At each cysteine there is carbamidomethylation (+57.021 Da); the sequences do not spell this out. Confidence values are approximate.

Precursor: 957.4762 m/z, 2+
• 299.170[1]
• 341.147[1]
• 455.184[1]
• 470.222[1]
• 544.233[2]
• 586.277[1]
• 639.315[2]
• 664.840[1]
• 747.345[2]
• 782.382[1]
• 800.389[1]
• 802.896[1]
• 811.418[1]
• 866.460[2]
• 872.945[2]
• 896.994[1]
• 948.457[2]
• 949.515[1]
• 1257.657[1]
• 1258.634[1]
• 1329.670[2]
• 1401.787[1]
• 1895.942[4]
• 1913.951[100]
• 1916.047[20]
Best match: LGQSEAAPLQHNMNIYK [strong]
PTMs: none
Error: -4.5 ppm
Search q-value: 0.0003
Precursor neutral mass: 1912.938 Da
Order not shown by the fragments: L1-Q3, S4-A6, P8-H11, N12-I15, Y16-K17
Annotated peaks:
mz,ion
782.38,y6
1257.66,y10
664.84,y11^2
299.17,b3
586.28,b6
802.90,b15^2
639.32,b7-H2O
948.46,prec-H2O^2
1913.95,prec

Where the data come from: Peptides were generated by digestion with trypsin. The spectra were recorded on timsTOF Pro.